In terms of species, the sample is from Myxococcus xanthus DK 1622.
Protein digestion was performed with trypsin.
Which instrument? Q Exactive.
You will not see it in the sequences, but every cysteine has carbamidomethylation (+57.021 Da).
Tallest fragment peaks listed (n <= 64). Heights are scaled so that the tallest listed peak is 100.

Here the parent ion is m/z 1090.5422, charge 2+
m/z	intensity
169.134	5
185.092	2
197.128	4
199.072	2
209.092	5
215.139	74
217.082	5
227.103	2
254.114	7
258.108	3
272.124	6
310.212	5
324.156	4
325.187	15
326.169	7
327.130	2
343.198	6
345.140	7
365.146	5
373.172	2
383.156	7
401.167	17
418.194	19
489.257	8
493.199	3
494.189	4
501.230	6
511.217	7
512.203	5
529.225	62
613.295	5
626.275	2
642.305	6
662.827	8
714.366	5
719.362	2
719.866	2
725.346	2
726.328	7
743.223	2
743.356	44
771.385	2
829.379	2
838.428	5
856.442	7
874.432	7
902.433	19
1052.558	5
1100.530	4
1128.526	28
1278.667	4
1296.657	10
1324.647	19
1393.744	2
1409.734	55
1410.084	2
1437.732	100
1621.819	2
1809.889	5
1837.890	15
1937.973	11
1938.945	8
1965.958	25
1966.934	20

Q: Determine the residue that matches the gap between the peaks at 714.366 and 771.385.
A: The difference is 57.019, which corresponds to glycine (G), residue mass 57.021.

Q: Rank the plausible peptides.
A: FGQRPQGMPEPVIPSSEQPV (confidence 0.99)

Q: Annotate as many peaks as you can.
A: 215.139 -> y2, 343.198 -> y3, 743.356 -> y7, 856.442 -> y8, 1052.558 -> y10, 1278.667 -> y12, 489.257 -> b4, 714.366 -> b6, 771.385 -> b7, 902.433 -> b8, 1128.526 -> b10, 613.295 -> b11^2, 1324.647 -> b12, 662.827 -> b12^2, 1437.732 -> b13, 719.362 -> b13^2, 1621.819 -> b15, 1837.890 -> b17, 1965.958 -> b18, 197.128 -> y2-H2O, 325.187 -> y3-H2O, 326.169 -> y3-NH3, 725.346 -> y7-H2O, 726.328 -> y7-NH3, 838.428 -> y8-H2O, 874.432 -> a8, 1100.530 -> a10, 1296.657 -> a12, 1409.734 -> a13, 1809.889 -> a17, 185.092 -> int. PS, 199.072 -> int. SE-H2O, 209.092 -> int. PE-H2O, 217.082 -> int. SE, 227.103 -> int. PE, 254.114 -> int. PSS-H2O, 258.108 -> int. EQ, 272.124 -> int. PSS, 310.212 -> int. PVI, 324.156 -> int. PEP, 327.130 -> int. SEQ-H2O, 345.140 -> int. SEQ, 401.167 -> int. PSSE, 529.225 -> int. PSSEQ, 626.275 -> int. PSSEQP, 719.866 -> b13^2 iso1

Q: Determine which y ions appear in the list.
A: y2, y3, y7, y8, y10 and y12.